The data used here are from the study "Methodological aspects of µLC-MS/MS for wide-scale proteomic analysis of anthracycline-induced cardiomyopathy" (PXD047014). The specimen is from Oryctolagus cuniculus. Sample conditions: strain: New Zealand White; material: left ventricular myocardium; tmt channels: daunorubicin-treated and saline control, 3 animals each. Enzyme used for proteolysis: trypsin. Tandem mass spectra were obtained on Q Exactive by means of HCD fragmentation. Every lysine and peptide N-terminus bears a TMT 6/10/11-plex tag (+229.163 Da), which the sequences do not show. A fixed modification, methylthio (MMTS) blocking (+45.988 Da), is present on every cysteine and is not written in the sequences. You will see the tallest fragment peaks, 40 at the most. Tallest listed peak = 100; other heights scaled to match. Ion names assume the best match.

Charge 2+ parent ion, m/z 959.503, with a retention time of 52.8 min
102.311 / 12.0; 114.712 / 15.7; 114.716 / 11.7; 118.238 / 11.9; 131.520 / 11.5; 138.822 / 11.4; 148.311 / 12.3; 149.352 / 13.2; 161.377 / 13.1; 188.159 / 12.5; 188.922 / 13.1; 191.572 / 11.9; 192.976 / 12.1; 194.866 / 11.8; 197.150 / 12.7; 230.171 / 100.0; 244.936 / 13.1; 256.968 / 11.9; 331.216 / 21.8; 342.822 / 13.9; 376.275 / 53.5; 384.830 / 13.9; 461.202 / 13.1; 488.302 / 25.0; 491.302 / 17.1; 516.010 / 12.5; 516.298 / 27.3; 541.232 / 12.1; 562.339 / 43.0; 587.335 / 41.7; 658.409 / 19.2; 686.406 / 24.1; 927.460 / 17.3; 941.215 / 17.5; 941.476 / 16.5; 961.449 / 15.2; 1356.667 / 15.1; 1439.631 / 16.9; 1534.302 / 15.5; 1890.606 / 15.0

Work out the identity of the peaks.
y1 +K 376.275, y2 +N(+0.98) 491.302, y3 +A 562.339, y6 +YTD 941.476, b1 +T 331.216, b3 +GQ 516.298, b4 +A 587.335, b5 +V 686.406, b11 1356.667, a3 488.302, a5 658.409, tag ion 230.171

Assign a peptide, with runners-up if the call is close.
TGQAVGFSYTDAN(+0.98)K
Reliability: 99%
Competing matches: none